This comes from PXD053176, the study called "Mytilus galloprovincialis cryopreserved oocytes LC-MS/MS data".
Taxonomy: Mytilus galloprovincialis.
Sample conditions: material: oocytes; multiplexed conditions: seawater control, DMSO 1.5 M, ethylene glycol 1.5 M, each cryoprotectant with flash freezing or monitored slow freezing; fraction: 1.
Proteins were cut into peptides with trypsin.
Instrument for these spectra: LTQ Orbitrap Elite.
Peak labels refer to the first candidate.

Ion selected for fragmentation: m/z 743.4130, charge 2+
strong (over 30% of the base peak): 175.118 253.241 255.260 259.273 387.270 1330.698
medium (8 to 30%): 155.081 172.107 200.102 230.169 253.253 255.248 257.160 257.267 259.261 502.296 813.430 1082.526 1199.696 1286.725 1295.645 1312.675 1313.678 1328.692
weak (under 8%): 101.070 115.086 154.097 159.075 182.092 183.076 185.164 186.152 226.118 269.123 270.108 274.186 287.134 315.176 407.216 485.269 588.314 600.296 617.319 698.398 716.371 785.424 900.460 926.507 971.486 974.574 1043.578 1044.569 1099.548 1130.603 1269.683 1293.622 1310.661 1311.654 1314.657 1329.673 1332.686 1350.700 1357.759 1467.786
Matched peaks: y(1) +R = 175.118; y(2) +V = 274.186; y(3) +L = 387.270; y(4) +D = 502.296; y(5) +D = 617.319; y(6) +K[+229.1629] = 974.574; y(8) +PQ = 1199.696; y(9) +S = 1286.725; y(10) +A = 1357.759; b(2) +QA = 200.102; b(3) +S = 287.134; b(8) = 1099.548; y(2)-NH3 = 257.160; y(4)-NH3 = 485.269; y(5)-NH3 = 600.296; b(2)-H2O = 182.092; b(2)-NH3 = 183.076; b(3)-H2O = 269.123; b(3)-NH3 = 270.108; b(8)-NH3 = 1082.526; a(1) = 101.070; a(2) = 172.107; internal K[+229.1629]DD = 588.314; internal PQK[+229.1629]D = 698.398; internal QK[+229.1629]DD = 716.371; internal PQK[+229.1629]DD = 813.430; internal PQK[+229.1629]DDL = 926.507; tag ion = 230.169
Ranking:
1) QASPQK[+229.1629]DDLVR 0.99
Modified residues: a TMT 6/10/11-plex tag on K6 | Molecular formula: C60[13C]4H109N18[15N]O21 | Calculated monoisotopic mass: 1484.8150 Da | Backbone bonds with an ion: 9 of 10 | Protein: Vitellogenin (MGAL_10B083961, A0A8B6F3S5) | Location: 2103-2113 | Stretches of unproven order: P4-Q5